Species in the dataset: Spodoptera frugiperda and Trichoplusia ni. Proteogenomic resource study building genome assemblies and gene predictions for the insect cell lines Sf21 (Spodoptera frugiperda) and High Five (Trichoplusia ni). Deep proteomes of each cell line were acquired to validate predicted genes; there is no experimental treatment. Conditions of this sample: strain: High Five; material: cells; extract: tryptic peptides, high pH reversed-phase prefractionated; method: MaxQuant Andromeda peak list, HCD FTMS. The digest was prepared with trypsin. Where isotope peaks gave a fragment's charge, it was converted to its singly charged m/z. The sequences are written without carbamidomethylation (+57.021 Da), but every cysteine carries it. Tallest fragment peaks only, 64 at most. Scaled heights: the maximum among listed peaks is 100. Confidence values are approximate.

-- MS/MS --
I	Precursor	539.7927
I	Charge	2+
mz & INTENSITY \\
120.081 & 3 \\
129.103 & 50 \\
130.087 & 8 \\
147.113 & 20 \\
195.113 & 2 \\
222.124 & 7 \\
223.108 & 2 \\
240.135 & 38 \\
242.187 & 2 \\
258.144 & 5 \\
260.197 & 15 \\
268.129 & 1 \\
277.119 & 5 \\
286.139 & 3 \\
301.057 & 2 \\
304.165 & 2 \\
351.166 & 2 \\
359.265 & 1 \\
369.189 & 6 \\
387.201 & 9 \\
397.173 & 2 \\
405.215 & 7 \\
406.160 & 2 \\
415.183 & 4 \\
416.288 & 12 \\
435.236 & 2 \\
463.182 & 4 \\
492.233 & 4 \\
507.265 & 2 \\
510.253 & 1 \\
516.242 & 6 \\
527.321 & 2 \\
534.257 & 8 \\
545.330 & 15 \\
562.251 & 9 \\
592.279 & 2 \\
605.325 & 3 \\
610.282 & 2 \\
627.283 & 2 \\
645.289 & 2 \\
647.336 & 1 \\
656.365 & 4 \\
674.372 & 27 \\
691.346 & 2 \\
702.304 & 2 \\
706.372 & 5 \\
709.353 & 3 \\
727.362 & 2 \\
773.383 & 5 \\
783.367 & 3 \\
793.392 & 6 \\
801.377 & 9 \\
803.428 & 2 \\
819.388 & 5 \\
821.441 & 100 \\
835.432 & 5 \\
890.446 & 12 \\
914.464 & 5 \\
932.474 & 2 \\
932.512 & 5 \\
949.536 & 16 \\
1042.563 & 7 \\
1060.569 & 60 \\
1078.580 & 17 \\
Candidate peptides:
- EKFEEGVIK [0.99]
Mods: none; Calculated monoisotopic mass: 1077.5706 Da; Intensity explained: 72%; Bond coverage: 8 of 8; Taxon: Trichoplusia ni
Fragment assignments: 147.113 y(1) | 260.197 y(2) | 359.265 y(3) | 416.288 y(4) | 545.330 y(5) | 674.372 y(6) | 821.441 y(7) | 949.536 y(8) | 258.144 b(2) | 405.215 b(3) | 534.257 b(4) | 819.388 b(7) | 932.474 b(8) | 129.103 y(1)-H2O | 130.087 y(1)-NH3 | 242.187 y(2)-H2O | 527.321 y(5)-H2O | 656.365 y(6)-H2O | 803.428 y(7)-H2O | 932.512 y(8)-NH3 | 240.135 b(2)-H2O | 387.201 b(3)-H2O | 516.242 b(4)-H2O | 645.289 b(5)-H2O | 702.304 b(6)-H2O | 801.377 b(7)-H2O | 914.464 b(8)-H2O | 1078.580 parent | 268.129 int EGV-H2O | 277.119 int FE | 286.139 int EGV | 406.160 int FEE | 415.183 int EEGV | 463.182 int FEEG | 120.081 immonium F